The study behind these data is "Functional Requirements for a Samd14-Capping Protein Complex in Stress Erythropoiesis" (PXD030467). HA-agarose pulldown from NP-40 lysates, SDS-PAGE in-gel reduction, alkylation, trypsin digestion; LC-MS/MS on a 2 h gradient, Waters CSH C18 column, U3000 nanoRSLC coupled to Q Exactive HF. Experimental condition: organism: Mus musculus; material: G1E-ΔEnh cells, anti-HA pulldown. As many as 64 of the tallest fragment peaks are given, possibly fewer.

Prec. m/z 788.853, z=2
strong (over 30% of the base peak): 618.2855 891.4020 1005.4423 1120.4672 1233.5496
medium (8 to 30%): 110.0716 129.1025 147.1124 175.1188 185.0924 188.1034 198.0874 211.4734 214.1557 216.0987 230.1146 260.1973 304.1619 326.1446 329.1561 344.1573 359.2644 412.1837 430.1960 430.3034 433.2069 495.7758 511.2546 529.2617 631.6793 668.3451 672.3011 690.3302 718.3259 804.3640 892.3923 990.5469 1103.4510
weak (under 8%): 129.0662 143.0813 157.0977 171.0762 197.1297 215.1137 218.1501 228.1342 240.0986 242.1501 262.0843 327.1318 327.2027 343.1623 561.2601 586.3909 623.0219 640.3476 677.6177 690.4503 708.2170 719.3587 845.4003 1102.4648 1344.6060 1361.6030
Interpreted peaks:
mz,ion
175.1188,y1
188.1034,a2
198.0874,b2-H2O
214.1557,int. QI-CO
216.0987,b2
230.1146,int. TQ
242.1501,int. QI
304.1619,y2
326.1446,b3-H2O
327.1318,b3-NH3
343.1623,int. IN[Deamidated]N
344.1573,b3
430.1960,int. IN[Deamidated]NS
433.2069,y3
561.2601,y4
618.2855,y5
672.3011,y11-H2O 2+
804.3640,y6
891.4020,y7
892.3923,y7 isotope
1005.4423,y8
1102.4648,y9-H2O
1103.4510,y9-NH3
1120.4672,y9
1233.5496,y10
1361.6030,y11
Leading candidate: NTQIN[Deamidated]NSWGQEER
How sure: confident
Modified residues: deamidation on N5; Formula: C64H97N21O26; Bonds covered: 11 of 12; Neutral mass: 1575.691 Da; Stretches of unproven order: N1-T2